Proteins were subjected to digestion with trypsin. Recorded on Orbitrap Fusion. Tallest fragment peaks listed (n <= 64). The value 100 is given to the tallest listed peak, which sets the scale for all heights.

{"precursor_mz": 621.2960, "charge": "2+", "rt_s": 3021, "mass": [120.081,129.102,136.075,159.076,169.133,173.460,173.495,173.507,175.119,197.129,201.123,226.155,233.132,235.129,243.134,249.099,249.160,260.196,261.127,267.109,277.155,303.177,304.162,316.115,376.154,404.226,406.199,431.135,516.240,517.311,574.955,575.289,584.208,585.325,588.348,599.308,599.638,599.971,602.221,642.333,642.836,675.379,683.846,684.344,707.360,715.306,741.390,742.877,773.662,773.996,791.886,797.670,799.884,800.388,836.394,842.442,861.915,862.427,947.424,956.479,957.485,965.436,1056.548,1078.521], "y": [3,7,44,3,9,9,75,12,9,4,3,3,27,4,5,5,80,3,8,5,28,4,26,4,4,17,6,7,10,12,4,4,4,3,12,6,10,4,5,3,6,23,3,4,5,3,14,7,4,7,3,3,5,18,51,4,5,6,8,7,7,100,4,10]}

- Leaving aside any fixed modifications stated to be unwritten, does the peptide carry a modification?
  Yes, report carboxymethylation on C4.

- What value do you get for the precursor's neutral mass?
  By the relation M = (m/z − 1.00728) × 2, M is 1240.577 Da.

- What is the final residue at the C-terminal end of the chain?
  The residue is arginine (R).

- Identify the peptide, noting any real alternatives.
  #1 YLEC(cm)SALTQR, very strong, 99%

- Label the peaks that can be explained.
  immonium Y at 136.075, SA internal at 159.076, y1 at 175.119, LE internal at 243.134, a2 at 249.160, b2 at 277.155, y2 at 303.177, y3 at 404.226, b3 at 406.199, y4 at 517.311, y5 at 588.348, y6 at 675.379, y7 at 836.394, y8-H2O at 947.424, y8 at 965.436, y9 at 1078.521
Probably co-isolated: M(ox)LDAEDIVNTPKPDER, charge 3, m/z 620.30; its peaks: b2 at 261.127, y2 at 304.162, b3 at 376.154, y4 at 516.240, y6 at 741.390, y7 at 842.442, y8 at 956.479